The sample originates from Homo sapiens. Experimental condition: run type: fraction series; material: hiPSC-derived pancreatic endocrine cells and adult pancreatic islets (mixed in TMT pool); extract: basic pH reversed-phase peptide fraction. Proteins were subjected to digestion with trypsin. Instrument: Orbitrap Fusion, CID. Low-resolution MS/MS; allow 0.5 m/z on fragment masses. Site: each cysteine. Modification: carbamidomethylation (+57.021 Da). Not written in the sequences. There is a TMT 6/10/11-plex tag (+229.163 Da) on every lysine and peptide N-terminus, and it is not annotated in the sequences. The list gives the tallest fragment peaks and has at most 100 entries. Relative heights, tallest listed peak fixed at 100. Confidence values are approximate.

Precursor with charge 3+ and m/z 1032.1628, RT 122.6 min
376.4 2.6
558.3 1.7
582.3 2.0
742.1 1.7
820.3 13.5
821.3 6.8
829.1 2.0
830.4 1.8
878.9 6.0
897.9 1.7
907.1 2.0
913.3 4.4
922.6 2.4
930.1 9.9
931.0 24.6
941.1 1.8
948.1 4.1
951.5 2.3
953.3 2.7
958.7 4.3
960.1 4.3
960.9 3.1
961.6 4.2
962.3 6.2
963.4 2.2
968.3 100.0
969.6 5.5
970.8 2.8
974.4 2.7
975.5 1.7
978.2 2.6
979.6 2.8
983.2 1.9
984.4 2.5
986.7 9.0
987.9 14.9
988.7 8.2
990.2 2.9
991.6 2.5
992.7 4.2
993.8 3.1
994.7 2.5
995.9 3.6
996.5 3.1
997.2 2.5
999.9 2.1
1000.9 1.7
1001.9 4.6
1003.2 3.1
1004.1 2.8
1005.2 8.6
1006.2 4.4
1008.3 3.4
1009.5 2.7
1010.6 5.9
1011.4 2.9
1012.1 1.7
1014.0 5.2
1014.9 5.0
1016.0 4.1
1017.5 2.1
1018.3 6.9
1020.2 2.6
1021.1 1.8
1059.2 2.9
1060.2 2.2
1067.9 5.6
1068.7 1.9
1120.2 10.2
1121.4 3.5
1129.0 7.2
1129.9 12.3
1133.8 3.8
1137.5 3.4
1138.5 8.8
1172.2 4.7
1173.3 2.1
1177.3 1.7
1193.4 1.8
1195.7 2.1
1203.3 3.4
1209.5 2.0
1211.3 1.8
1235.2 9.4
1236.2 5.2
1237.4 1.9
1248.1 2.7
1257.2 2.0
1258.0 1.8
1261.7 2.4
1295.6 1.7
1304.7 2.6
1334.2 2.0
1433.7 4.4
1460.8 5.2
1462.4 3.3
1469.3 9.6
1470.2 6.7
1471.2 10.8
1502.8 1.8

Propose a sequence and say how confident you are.
GSLSMDQGDDKSNELVMSCPYFR
Estimated confidence: 0.99

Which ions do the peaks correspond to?
  960.1 y7
  1059.2 y8
  1172.2 y9
  987.9 y14^2+
  1138.5 y17^2+
  820.3 b6
  948.1 b7
  1005.2 b8
  1120.2 b9
  1235.2 b10
  1018.3 b15^2+
  1067.9 b16^2+
  930.1 y13^2+ or b7-H2O
  821.3 b6 M+1
  960.9 y7 M+1
  1006.2 b8 M+1
  1060.2 y8 M+1
  1121.4 b9 M+1
  1173.3 y9 M+1
  1236.2 b10 M+1

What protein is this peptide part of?
Signal-induced proliferation-associated 1-like protein 1 (SIPA1L1, O43166), residues 396 to 418.

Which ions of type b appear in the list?
b6, b7, b8, b9, b10, b15 and b16.

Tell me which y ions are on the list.
y7, y8, y9, y14 and y17.